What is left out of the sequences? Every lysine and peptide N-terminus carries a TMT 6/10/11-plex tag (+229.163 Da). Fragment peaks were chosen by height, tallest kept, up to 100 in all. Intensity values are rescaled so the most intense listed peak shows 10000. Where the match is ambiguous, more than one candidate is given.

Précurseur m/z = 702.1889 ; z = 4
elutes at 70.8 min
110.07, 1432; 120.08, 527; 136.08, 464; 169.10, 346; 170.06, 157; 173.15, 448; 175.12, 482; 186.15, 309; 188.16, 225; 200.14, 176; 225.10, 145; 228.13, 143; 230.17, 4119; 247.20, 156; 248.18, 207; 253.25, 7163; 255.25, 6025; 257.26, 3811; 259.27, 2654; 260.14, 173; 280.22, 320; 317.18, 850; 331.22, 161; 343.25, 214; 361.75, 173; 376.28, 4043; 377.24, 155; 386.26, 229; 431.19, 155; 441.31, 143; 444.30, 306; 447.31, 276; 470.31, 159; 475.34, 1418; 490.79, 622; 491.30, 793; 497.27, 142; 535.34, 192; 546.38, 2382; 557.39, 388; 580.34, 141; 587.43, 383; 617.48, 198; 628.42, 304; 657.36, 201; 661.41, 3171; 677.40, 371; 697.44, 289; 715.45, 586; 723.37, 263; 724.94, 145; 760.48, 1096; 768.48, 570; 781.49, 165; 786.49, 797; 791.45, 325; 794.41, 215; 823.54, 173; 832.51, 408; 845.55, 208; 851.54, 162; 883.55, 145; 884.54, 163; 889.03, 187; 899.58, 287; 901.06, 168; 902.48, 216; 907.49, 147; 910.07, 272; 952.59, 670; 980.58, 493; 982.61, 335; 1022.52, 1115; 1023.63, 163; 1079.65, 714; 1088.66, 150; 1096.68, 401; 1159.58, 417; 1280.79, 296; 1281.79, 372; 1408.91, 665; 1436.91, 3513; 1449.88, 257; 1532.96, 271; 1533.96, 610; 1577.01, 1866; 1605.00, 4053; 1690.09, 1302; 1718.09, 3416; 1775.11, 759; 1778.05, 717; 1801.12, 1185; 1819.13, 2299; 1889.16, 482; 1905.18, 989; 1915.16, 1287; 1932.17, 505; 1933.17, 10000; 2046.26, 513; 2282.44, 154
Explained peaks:
1933.17 b11
230.17 whole tag
1605.00 b8
376.28 y1
1436.91 b6
1718.09 b9
661.41 y4
546.38 y3
1819.13 b10
1577.01 a8
475.34 y2
1690.09 a9
1915.16 b11-H2O
1801.12 b10-H2O
760.48 y5
1905.18 a11
1079.65 b5
952.59 a4
1408.91 a6
490.79 b4++
1533.96 b7
2046.26 b12
980.58 b4
136.08 imm(Y)
587.43 b1
169.10 int(PA)
910.07 b10++
200.14 int(NL-CO)
823.54 a3
901.06 b10-H2O++
1023.63 b12++
851.54 b3
1088.66 y8
228.13 int(NL)
497.27 int(PALTN)
Best hit: KYTEVKPALTNLVDAVK (99%)
Mods: only the fixed ones
Error: +2.8 ppm
Explained intensity: 57%
Backbone bonds with an ion: 15 of 16
Organism: Pisum sativum
Order not shown by the fragments: Y2-T3

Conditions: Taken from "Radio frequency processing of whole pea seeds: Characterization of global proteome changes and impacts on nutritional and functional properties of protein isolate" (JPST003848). This one is from Lathyrus oleraceus subsp. oleraceus. The sample: material: seed protein isolate. Digest: trypsin. Data were collected on Q Exactive.